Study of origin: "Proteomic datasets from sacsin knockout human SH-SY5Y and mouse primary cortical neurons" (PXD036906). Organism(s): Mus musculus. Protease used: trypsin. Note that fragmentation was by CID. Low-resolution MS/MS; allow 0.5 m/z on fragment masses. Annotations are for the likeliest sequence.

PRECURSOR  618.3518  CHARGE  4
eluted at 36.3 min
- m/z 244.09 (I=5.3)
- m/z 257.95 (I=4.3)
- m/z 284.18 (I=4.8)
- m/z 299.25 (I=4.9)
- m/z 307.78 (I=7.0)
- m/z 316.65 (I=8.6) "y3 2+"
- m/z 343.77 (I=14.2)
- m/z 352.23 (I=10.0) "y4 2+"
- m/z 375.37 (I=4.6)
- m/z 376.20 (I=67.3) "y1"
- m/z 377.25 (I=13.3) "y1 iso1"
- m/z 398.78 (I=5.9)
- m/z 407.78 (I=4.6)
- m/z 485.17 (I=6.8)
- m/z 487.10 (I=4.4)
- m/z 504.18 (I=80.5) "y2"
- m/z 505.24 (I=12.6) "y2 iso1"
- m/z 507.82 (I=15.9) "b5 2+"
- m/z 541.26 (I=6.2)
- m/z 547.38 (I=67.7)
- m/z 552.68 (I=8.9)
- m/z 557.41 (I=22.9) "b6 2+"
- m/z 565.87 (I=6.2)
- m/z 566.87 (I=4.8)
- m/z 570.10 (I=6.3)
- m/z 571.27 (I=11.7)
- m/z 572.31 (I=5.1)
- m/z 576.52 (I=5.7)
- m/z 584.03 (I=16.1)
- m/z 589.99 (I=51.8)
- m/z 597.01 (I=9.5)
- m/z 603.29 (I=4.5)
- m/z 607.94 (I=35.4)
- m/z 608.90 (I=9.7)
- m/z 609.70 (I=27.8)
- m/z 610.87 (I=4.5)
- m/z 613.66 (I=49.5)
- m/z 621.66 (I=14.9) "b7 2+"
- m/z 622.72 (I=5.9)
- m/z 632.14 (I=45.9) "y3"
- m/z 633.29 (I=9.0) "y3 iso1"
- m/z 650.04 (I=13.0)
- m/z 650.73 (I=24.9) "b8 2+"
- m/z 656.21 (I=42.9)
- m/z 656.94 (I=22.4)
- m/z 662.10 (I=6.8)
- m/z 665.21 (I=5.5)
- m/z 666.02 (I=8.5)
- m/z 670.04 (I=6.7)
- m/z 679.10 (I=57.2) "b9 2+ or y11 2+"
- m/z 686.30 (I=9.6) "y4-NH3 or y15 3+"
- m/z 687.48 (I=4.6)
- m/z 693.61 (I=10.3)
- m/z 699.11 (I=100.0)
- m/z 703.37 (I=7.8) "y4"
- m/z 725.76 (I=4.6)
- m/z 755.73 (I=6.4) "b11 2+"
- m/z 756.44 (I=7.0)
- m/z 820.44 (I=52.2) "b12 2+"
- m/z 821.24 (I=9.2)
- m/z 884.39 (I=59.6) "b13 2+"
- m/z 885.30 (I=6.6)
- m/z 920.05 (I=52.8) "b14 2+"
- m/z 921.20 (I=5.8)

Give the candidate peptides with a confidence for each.
#1 (+229.16)-QGK(+229.16)LEVEGGPGEQAQQK(+229.16) (prob. 0.99)